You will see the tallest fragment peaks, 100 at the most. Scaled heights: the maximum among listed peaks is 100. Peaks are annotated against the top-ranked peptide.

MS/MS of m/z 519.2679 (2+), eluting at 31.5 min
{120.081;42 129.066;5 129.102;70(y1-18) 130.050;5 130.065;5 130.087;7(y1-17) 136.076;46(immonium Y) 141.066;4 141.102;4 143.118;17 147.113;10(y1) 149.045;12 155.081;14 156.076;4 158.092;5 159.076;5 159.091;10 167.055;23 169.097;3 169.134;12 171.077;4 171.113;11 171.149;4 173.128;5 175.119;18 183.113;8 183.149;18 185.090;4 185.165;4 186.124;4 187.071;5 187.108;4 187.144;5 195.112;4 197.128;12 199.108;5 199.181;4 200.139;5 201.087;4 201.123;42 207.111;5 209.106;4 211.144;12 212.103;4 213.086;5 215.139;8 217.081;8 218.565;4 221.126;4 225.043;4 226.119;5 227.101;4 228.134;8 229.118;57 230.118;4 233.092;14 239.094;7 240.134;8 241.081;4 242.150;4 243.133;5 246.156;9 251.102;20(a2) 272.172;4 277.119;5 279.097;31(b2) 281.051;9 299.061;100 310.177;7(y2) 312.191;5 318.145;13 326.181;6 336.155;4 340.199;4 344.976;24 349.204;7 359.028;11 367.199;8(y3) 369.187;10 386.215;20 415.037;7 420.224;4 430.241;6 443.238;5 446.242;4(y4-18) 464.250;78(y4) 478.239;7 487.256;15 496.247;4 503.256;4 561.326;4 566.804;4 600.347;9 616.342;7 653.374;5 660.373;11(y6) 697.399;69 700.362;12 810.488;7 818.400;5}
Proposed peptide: YDVPVPGYK
Reliability: confident, 99%
Other contenders: -
Chemical formula: C50H72N10O14
Mass error: -1.6 ppm
Intensity explained: 24%
Bonds covered: 6 of 8
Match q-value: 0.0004
Precursor neutral mass: 1036.521 Da
Stretches of unproven order: Y1-D2, P4-V5

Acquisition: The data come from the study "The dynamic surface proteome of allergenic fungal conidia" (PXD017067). Sample details: organism: Alternaria alternata; material: resting conidia. The digestion used trypsin. The instrument in this experiment was Q Exactive.